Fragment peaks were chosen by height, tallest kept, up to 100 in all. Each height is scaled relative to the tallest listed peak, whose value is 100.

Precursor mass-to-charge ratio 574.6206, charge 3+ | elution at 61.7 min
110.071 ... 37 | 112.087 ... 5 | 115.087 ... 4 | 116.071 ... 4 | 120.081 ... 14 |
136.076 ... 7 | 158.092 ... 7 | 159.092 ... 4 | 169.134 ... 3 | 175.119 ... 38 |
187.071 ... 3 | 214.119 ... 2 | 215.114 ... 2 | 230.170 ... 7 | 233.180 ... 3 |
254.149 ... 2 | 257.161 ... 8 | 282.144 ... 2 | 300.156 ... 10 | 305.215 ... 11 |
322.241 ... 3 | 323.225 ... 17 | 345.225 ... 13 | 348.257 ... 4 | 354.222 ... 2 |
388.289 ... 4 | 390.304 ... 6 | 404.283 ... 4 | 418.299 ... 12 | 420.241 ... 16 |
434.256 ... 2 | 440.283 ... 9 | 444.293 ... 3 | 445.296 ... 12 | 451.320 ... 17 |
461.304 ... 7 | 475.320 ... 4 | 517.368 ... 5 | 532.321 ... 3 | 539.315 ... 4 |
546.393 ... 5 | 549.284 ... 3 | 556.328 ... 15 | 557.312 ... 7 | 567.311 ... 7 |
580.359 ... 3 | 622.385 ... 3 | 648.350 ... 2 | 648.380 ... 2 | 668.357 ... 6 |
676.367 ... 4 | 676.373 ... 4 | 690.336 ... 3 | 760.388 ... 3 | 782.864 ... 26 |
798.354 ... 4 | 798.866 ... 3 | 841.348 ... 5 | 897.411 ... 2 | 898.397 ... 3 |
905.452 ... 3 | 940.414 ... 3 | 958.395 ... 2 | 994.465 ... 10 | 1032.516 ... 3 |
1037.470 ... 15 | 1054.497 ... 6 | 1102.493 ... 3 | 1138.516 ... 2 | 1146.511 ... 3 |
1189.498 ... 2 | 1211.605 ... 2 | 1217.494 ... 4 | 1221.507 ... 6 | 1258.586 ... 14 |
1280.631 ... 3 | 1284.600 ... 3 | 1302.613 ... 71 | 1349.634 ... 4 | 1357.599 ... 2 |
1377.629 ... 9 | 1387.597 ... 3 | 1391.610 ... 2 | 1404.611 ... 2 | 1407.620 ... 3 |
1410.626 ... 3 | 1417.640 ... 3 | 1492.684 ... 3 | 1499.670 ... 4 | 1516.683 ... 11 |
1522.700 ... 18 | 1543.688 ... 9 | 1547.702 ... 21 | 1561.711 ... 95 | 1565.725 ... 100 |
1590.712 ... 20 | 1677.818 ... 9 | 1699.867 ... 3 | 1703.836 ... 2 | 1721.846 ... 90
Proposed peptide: [TMTpro]-DFTPVC[Carbamidomethyl]TTELGR with a sodium ion in place of a proton (+21.982 Da); the site is not settled (very low)
Neutral mass: 1720.840 Da
Peaks accounted for:
112.09: immonium R-NH3
120.08: immonium F
158.09: y(1)-NH3
175.12: y(1)
215.11: y(2)-NH3
305.22: intact tag
345.23: y(3)
420.24: b(1)
539.32: a(2)
567.31: b(2)
668.36: b(3)
841.35: y(7)-NH3
940.41: y(8)-NH3
1037.47: y(9)-NH3
1054.50: y(9)
1138.52: y(10)-NH3
1284.60: y(11)-H2O
1302.61: y(11)
1349.63: a(9)
1377.63: b(9)
1721.85: prec

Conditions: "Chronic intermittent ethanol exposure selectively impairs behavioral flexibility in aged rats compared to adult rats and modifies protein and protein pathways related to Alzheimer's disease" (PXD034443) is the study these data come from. The sample analysed here came from Rattus norvegicus. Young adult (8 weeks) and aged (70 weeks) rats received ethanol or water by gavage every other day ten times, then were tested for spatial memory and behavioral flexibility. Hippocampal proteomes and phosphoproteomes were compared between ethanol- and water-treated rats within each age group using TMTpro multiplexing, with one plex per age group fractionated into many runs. Conditions of this sample: material: hippocampus; time: young adult (8 weeks old at start); tmt mix: ethanol gavage and water gavage rats; fraction: 21. Protease used: trypsin. Run on Q Exactive HF.